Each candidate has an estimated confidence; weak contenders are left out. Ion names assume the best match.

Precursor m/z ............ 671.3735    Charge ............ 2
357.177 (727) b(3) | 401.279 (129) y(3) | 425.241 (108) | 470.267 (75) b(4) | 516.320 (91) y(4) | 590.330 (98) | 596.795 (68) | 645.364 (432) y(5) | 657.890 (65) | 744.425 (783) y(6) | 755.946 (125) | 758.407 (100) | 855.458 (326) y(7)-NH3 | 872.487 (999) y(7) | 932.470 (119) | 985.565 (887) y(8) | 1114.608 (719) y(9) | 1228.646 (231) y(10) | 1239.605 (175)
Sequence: INELQVEDLLR, probability 0.99
Mods: none
Chemical formula: C58H100N16O20
Precursor error: +1.8 ppm
Share of listed intensity explained: 86%
Cleavages seen: 8 of 10
Observed mass: 1340.732 Da
Residues the ladder does not order: L9-R11

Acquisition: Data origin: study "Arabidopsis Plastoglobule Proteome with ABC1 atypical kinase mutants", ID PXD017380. Material from Arabidopsis thaliana was analysed. The sample: strain: Col-0; time: 2.5 weeks growth; medium: soil, 16 hour photoperiod. Enzyme: trypsin. Acquired on Q Exactive.